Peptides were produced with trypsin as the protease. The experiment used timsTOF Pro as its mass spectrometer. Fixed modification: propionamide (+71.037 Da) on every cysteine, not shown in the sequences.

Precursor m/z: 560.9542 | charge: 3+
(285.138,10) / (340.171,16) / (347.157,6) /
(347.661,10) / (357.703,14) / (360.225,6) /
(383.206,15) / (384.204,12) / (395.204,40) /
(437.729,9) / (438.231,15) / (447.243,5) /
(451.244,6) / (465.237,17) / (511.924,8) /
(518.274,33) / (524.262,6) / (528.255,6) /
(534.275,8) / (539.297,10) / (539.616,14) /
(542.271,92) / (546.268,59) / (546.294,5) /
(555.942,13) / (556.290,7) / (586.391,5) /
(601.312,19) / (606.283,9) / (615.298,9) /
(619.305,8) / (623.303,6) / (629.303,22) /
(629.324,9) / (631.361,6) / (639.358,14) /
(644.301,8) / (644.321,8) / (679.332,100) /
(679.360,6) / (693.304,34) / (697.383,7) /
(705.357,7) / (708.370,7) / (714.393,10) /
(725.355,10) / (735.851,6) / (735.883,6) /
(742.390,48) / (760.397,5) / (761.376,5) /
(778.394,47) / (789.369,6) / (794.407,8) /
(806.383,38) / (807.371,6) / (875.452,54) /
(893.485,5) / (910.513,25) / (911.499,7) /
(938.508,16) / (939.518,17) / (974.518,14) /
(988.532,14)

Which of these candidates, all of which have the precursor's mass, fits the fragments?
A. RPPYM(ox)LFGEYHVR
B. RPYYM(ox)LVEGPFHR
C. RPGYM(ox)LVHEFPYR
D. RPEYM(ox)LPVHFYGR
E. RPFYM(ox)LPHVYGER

It's D: RPEYM(ox)LPVHFYGR.

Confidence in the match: 0.99
Assignments: 285.138 [HF internal]; 340.171 [y5^2+]; 347.157 [b5^2+]; 383.206 [b3]; 384.204 [VHF internal]; 395.204 [y3]; 438.231 [y7^2+]; 518.274 [a4]; 524.262 [y4-H2O]; 528.255 [b4-H2O]; 539.616 [prec-CH4SO^3+]; 542.271 [y4]; 546.268 [b4]; 629.303 [b5-CH4SO]; 644.321 [PVHFY internal]; 679.332 [y5]; 693.304 [b5]; 725.355 [b11^2+]; 742.390 [b6-CH4SO]; 761.376 [y6-NH3]; 778.394 [y6]; 789.369 [b6-NH3]; 806.383 [b6]; 875.452 [y7]; 938.508 [b8-CH4SO]; 939.518 [b8-CH4SO 13C]; 988.532 [y8]